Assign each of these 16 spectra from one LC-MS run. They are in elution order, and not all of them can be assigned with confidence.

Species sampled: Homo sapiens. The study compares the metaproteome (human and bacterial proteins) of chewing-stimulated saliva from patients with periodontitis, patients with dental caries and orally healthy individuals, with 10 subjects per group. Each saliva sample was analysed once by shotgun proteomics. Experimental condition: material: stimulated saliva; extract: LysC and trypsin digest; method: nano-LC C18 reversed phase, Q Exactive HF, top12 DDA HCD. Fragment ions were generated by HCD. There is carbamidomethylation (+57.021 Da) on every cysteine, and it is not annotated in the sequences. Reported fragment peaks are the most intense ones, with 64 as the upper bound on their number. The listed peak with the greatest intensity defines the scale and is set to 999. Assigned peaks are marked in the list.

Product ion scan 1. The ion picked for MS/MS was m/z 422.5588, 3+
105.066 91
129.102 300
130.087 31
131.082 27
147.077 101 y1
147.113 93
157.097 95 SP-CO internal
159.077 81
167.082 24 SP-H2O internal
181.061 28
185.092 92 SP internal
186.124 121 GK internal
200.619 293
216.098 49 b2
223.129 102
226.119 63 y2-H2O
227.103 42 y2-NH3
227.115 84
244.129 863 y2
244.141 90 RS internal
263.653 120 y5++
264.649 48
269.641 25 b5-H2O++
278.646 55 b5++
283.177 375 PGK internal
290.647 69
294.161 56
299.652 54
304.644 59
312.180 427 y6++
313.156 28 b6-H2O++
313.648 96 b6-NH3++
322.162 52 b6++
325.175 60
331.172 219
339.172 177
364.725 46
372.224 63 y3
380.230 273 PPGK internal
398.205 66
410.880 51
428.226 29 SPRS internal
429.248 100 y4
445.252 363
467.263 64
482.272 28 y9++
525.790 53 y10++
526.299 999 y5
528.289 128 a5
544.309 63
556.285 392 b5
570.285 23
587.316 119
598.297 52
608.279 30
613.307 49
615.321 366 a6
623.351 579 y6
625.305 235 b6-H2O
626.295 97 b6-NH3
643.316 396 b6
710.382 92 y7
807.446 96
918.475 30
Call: SQSPRSPPGKPQ (confident)
Error: +1.7 ppm
Observed mass: 1264.655 Da
Order not shown by the fragments: S1-Q2, P4-R5

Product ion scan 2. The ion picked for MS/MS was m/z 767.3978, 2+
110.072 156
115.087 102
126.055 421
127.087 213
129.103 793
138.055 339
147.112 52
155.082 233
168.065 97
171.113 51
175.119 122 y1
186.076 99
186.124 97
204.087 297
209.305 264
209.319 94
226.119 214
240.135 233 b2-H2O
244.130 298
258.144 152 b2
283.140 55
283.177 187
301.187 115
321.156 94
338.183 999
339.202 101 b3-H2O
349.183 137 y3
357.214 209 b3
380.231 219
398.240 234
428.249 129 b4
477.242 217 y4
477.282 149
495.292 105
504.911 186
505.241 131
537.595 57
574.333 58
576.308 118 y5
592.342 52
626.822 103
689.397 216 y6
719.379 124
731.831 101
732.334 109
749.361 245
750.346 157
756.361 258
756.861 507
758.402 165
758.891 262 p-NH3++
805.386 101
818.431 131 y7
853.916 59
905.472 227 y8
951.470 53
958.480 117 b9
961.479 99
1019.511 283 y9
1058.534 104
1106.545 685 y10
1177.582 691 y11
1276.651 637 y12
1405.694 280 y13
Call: KEVASNSELVQSSR (confident)
Error: +1.0 ppm
Observed mass: 1532.781 Da
Order not shown by the fragments: none

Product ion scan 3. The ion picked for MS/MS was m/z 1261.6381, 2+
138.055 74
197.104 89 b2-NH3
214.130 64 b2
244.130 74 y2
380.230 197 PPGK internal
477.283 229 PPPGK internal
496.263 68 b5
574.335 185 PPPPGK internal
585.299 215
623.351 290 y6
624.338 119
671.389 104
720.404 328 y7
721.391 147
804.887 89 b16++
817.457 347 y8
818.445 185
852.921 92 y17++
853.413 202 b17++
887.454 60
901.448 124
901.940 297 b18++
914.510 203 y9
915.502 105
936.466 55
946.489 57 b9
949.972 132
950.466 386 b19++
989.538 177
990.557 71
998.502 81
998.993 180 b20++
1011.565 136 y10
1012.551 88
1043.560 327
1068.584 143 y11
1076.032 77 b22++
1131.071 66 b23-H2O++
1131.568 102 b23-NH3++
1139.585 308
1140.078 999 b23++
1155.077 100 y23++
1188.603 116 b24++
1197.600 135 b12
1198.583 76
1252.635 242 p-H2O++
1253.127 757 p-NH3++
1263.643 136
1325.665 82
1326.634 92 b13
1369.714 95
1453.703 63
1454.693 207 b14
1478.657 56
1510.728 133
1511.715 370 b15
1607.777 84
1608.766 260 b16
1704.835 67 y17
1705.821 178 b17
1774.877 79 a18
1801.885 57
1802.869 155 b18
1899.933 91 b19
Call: GRPQGPPQQGGHQ[Deamidated]QGPPPPPPGKPQ (leaning) / GRPQGPPQQGGHQQ[Deamidated]GPPPPPPGKPQ (doubtful)
Same sequence; the site is what is uncertain.
Observed mass: 2521.262 Da

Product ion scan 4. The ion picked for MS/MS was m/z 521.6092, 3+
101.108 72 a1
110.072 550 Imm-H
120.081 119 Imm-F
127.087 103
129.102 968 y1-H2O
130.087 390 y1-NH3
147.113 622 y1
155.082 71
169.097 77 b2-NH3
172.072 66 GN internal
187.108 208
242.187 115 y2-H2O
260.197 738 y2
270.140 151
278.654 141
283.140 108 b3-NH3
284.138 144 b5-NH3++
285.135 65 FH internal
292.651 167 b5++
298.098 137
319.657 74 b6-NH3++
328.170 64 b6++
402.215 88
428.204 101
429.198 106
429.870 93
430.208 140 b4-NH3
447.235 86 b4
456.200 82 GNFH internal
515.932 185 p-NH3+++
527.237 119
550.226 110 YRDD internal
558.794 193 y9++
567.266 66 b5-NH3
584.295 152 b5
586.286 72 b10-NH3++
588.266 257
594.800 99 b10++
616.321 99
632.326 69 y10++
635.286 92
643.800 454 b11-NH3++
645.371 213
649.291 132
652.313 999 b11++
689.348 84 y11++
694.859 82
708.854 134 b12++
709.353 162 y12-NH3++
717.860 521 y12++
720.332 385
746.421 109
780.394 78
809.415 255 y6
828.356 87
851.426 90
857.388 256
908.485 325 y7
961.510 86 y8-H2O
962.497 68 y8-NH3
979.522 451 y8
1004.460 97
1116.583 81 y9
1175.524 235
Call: KGNFHAVYRDDLK (confident)
Error: +3.6 ppm
Observed mass: 1561.806 Da
Order not shown by the fragments: Y8-D10

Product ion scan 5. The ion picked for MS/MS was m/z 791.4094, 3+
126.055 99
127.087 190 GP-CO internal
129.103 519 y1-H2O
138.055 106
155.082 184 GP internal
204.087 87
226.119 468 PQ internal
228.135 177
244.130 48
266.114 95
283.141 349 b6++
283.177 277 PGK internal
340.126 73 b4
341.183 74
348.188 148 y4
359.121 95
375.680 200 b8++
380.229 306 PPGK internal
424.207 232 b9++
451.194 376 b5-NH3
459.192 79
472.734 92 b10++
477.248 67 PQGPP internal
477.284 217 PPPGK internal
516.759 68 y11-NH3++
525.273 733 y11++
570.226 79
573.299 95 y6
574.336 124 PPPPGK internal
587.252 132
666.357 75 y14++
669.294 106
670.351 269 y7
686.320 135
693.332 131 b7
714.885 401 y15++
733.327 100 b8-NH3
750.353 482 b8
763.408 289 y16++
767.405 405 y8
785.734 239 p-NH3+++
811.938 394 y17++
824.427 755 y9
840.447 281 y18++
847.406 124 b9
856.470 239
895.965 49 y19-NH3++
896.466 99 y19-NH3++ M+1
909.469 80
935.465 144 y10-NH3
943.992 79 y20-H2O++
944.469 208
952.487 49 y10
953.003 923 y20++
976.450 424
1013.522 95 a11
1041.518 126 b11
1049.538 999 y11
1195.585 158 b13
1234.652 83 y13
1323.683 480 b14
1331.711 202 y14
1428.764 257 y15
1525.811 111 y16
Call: [Gln->pyro-Glu]-QGGNKPQGPPPPGKPQGPPPQGGSK (confident)
Error: +1.3 ppm
Observed mass: 2371.206 Da
Order not shown by the fragments: Q1-N4, P20-Q21, G22-K25

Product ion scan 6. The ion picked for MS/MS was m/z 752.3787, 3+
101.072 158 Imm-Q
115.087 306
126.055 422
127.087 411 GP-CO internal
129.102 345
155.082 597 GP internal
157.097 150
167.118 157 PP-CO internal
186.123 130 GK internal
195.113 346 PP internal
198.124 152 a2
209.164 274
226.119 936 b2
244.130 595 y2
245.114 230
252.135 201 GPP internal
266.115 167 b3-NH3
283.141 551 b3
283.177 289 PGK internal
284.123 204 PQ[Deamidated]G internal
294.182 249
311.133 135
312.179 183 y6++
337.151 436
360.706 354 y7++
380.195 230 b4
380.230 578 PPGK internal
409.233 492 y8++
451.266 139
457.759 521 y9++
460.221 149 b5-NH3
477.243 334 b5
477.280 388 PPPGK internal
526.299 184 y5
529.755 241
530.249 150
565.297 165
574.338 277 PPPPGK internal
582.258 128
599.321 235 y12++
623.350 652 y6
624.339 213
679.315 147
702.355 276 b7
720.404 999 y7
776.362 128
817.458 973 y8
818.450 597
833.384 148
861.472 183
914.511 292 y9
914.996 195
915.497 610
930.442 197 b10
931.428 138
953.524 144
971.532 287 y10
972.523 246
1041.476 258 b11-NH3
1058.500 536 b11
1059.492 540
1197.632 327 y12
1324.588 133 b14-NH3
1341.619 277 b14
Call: PQGPPPQGGNQPQ[Deamidated]GPPPPPGKPQ (fairly confident)
Error: +0.5 ppm
Observed mass: 2254.114 Da
Order not shown by the fragments: P1-Q2, P6-Q7, G8-N10, P12-Q13, P19-K21, P22-Q23

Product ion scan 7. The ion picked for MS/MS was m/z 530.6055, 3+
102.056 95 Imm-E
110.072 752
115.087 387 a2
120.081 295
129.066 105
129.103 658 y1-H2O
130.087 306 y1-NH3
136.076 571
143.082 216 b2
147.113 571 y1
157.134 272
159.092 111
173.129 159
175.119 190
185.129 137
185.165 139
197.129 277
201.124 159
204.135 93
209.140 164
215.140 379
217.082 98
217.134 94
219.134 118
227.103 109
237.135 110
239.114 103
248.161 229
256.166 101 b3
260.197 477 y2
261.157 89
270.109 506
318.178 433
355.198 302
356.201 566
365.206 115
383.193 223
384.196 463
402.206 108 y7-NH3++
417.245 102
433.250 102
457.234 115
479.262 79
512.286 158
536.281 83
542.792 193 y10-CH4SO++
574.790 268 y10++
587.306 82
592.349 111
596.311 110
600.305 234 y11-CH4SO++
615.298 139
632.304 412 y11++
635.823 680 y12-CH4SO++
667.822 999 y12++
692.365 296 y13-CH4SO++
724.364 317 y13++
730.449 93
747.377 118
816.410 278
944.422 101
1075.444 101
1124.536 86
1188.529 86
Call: AAIADAEQRGEM[Oxidation]ALK (fairly confident)
Error: +4.2 ppm
Observed mass: 1588.795 Da
Order not shown by the fragments: A6-A13

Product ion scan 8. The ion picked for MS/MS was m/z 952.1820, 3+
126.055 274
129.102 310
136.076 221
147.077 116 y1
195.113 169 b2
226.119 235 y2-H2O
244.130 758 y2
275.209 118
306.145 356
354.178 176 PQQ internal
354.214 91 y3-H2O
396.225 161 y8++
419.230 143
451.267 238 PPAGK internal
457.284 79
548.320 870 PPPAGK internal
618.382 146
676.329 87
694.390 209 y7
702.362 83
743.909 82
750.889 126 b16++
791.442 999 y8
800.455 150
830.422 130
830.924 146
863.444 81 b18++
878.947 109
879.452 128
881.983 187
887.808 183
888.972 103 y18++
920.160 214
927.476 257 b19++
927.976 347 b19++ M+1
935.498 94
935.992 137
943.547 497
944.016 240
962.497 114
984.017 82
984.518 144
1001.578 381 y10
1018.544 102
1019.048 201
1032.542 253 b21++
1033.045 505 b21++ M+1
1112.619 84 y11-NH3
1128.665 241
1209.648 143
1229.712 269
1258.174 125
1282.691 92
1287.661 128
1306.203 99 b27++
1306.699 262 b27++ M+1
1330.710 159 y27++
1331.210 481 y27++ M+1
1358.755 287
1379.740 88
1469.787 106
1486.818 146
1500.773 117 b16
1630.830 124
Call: PPPPGRPQGPPPPGGNPQQPLPPPAGKPQ (fairly confident)
Error: +7.1 ppm
Observed mass: 2853.524 Da
Order not shown by the fragments: P3-P11, P12-N16, P17-Q18, P20-L21, P23-K27
Likely also present: AAYLQETGKPLDETLKK (2+), giving 275.21: y2, 306.15: b3, 419.23: b4, 618.38: y5, 676.33: b6, 943.55: y8, 962.50: b9, 1128.67: y10, 1229.71: y11, 1287.66: b12, 1358.76: y12, 1486.82: y13, 1630.83: b15

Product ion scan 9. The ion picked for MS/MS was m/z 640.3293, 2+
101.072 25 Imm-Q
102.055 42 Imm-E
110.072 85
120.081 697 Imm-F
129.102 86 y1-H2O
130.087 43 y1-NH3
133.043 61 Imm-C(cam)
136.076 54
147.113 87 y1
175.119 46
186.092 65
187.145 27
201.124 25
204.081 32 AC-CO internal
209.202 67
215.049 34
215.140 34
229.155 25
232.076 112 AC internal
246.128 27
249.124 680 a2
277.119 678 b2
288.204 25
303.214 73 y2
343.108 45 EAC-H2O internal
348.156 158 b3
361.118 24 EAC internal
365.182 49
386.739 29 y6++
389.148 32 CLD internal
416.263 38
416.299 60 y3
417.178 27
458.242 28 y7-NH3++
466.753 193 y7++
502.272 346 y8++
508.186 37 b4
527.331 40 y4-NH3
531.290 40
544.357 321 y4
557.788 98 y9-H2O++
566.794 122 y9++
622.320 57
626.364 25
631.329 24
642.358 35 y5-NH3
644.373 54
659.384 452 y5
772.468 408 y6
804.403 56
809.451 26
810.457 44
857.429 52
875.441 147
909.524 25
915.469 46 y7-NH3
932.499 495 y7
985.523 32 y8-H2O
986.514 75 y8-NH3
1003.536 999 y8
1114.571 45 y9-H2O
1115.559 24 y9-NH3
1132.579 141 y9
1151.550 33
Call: FEACLDQLRK (confident)
Error: +3.9 ppm
Observed mass: 1278.644 Da
Order not shown by the fragments: none

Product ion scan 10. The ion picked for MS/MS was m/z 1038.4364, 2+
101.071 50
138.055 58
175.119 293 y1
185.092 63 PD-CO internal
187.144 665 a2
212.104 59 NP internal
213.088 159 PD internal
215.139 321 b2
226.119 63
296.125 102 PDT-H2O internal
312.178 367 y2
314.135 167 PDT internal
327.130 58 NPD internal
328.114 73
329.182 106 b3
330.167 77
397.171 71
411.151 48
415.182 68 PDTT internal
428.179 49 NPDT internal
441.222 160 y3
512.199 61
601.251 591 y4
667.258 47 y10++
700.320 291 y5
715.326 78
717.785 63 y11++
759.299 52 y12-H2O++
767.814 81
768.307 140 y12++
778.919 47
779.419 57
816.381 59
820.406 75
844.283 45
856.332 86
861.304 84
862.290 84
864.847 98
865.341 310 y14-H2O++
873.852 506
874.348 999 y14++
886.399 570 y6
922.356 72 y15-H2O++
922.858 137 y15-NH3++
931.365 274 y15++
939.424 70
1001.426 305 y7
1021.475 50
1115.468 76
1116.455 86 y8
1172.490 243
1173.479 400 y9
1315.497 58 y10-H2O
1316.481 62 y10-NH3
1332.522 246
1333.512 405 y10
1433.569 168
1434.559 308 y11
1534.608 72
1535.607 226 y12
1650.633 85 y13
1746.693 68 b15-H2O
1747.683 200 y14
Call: TINPDTTCGN[Deamidated]DWVCEHR (confident)
Error: +5.3 ppm
Observed mass: 2074.858 Da
Order not shown by the fragments: T1-I2

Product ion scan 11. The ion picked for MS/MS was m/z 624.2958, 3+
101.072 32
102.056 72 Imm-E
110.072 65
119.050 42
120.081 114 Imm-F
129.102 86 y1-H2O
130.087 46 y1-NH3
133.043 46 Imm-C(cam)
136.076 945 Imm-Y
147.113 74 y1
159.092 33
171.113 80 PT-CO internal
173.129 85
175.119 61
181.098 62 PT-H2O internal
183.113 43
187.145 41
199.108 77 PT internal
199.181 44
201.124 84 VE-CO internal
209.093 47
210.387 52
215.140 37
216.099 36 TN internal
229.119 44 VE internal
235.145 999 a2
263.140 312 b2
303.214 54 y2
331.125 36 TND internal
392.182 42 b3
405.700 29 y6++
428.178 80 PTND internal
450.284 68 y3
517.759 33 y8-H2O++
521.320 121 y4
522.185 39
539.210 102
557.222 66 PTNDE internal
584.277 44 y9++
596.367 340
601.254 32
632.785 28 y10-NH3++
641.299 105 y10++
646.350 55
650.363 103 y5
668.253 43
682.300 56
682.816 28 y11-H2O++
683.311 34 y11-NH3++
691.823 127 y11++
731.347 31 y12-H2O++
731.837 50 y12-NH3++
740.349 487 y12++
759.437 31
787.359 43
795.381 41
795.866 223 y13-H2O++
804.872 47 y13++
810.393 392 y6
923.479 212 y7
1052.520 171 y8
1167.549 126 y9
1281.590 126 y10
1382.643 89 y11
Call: YVEPTNDEICEAFRK (confident)
Error: +4.7 ppm
Observed mass: 1869.866 Da
Order not shown by the fragments: Y1-V2

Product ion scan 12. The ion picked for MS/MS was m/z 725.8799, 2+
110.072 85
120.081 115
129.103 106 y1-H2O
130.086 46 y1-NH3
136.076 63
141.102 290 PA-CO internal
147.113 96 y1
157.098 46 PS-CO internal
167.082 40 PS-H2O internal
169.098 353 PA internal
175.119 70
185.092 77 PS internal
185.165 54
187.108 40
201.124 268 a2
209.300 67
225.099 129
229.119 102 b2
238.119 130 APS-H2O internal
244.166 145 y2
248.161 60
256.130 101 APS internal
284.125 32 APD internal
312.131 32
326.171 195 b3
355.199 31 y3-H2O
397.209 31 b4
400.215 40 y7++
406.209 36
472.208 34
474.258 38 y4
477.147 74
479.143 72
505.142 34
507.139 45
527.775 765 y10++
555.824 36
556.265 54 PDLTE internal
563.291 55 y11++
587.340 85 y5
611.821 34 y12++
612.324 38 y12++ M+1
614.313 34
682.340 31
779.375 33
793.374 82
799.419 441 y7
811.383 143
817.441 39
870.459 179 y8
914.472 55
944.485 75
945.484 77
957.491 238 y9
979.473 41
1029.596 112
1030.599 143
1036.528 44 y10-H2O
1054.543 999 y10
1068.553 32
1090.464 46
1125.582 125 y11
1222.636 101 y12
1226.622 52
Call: DLPAPSAPDLTEPK (confident)
Error: +7.0 ppm
Observed mass: 1449.745 Da
Order not shown by the fragments: D1-L2, P8-D9, T11-E12

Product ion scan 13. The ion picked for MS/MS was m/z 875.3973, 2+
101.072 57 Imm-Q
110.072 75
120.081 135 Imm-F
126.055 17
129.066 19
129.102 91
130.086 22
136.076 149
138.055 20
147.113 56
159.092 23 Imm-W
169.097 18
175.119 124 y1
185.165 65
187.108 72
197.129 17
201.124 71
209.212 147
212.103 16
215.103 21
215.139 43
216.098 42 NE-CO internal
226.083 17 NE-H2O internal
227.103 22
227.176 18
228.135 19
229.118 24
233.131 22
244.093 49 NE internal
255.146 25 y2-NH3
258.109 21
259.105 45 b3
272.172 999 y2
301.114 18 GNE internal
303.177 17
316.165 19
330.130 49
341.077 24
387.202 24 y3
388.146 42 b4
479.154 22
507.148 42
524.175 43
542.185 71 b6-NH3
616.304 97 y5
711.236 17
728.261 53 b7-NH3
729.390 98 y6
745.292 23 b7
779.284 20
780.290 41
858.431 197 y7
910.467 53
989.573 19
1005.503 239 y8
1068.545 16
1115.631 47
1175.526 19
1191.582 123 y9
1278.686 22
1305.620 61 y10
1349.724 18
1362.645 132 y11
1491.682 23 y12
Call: SGNEGNWFEIQTDPR (confident)
Error: +2.6 ppm
Observed mass: 1748.780 Da
Order not shown by the fragments: S1-N3, Q11-T12

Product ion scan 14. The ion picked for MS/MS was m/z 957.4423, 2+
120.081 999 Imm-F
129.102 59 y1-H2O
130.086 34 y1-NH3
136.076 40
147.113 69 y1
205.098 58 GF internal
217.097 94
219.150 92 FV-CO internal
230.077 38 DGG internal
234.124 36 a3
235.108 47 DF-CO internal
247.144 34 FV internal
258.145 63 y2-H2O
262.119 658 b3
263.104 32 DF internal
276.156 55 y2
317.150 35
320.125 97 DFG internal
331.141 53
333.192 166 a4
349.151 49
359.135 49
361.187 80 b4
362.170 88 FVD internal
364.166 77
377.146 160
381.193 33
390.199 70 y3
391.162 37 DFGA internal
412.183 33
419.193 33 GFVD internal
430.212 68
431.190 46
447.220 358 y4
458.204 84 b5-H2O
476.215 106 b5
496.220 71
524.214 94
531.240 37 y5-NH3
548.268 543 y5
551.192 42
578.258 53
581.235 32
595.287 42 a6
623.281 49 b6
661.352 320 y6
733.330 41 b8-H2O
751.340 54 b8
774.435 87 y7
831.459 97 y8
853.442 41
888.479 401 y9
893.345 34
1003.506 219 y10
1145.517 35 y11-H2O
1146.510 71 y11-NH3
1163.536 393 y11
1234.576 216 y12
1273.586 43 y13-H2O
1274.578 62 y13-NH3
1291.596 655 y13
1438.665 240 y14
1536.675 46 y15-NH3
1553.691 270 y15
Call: GGFVDFGACDGGLLTGNEK (confident)
Error: +3.9 ppm
Observed mass: 1912.870 Da
Order not shown by the fragments: G1-F3

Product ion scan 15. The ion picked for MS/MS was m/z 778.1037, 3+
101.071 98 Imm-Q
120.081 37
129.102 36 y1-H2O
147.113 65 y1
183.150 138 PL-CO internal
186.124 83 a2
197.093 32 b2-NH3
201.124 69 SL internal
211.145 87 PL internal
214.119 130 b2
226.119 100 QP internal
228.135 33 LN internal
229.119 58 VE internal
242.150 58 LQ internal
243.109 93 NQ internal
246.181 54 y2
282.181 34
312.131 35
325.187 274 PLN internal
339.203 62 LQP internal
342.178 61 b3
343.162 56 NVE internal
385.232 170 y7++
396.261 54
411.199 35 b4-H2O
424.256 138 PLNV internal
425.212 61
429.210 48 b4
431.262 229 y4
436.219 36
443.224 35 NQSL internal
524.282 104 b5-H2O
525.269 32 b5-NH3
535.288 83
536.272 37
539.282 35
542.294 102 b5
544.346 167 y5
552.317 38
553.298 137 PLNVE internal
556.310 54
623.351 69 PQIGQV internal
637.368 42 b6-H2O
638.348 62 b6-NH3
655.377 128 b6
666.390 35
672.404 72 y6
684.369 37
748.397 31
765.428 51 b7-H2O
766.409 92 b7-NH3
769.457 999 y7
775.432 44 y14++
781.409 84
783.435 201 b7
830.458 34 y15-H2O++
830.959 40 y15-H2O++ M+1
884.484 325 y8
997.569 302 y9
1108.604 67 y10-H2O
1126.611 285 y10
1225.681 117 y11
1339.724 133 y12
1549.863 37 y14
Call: VNQSLLQPLNVEIDPQIGQVK (confident)
Error: +4.1 ppm
Observed mass: 2331.289 Da
Order not shown by the fragments: V1-N2, P8-L9, G18-Q19

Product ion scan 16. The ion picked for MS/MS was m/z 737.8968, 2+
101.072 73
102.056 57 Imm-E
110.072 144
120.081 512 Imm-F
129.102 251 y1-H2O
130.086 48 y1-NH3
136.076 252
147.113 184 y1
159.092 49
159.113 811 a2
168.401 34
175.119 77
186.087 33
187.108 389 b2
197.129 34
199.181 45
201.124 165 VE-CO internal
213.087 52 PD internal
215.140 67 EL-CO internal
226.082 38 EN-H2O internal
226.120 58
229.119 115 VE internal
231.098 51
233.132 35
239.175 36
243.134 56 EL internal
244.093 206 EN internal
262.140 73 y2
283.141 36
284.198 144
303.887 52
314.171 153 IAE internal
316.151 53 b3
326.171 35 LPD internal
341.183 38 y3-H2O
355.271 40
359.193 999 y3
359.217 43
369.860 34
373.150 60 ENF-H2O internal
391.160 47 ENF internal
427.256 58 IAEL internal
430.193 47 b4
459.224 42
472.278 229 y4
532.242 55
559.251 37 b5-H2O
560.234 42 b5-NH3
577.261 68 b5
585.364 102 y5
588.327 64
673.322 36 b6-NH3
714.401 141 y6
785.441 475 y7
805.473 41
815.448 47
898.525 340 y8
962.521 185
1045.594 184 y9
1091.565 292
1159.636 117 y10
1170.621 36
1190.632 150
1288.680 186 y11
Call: SVENFIAELLPDK (confident)
Error: +5.1 ppm
Observed mass: 1473.779 Da
Order not shown by the fragments: S1-V2